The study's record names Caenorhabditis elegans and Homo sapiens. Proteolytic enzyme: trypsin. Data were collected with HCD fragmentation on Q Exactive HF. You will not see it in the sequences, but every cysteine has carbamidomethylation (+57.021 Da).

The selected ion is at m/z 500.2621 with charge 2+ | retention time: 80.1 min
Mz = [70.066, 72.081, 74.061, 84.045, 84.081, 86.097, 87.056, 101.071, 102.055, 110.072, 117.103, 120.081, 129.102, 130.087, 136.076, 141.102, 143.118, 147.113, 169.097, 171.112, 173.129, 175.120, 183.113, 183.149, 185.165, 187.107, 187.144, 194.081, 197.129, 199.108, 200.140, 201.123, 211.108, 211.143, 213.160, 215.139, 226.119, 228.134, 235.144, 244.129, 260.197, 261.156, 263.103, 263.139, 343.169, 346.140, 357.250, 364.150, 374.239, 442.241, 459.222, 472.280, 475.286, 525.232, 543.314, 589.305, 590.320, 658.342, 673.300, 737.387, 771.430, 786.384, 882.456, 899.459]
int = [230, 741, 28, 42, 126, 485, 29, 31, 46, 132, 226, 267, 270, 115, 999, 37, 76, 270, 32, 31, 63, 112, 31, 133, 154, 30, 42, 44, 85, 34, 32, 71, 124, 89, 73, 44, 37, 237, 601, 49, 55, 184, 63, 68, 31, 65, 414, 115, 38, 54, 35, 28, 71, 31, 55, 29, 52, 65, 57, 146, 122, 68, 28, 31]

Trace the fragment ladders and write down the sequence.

The neutral mass of the precursor (m/z 500.2621, 2+) is 998.510 Da.

y fragments, read from the C-terminus, starting with one water and one proton (19.018):
y1 147.113: +128.095 = K
y2 261.156: +114.043 = N
y3 374.239: +113.083 = L/I
y4 475.286: +101.047 = T
y5 590.320: +115.034 = D
y6 737.387: +147.067 = F
Last y ion to MH+: 262.13 = a gap (could be V + Y, in either order)

b ions in order from the N-terminus, measured from a proton (1.007):
b2 263.139: +262.132 = a gap (could be V + Y, in either order)
b4 525.232: +262.093 = a gap (could be D + F, or M + M, in either order)

Combined: {262.132}FDTLNK. These steps give only the mass of each gap. L stands for leucine or isoleucine, which have the same mass.

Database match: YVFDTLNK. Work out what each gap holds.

YV weighs 262.132, for the gap of 262.132.
Calculated mass 998.507 Da; observed 998.510 Da.

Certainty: 99%
Peaks accounted for: [(72.08, "immonium V"), (74.06, "immonium T"), (84.08, "immonium K-NH3"), (86.10, "immonium L/I"), (87.06, "immonium N"), (120.08, "immonium F"), (129.10, "y1-H2O"), (130.09, "y1-NH3"), (136.08, "immonium Y"), (147.11, "y1"), (187.14, "internal TL-CO"), (197.13, "internal TL-H2O"), (200.14, "internal LN-CO"), (215.14, "internal TL"), (228.13, "internal LN"), (235.14, "a2"), (244.13, "y2-NH3"), (261.16, "y2"), (263.10, "internal FD"), (263.14, "b2"), (346.14, "internal FDT-H2O"), (364.15, "internal FDT"), (374.24, "y3"), (475.29, "y4"), (525.23, "b4"), (590.32, "y5"), (737.39, "y6")]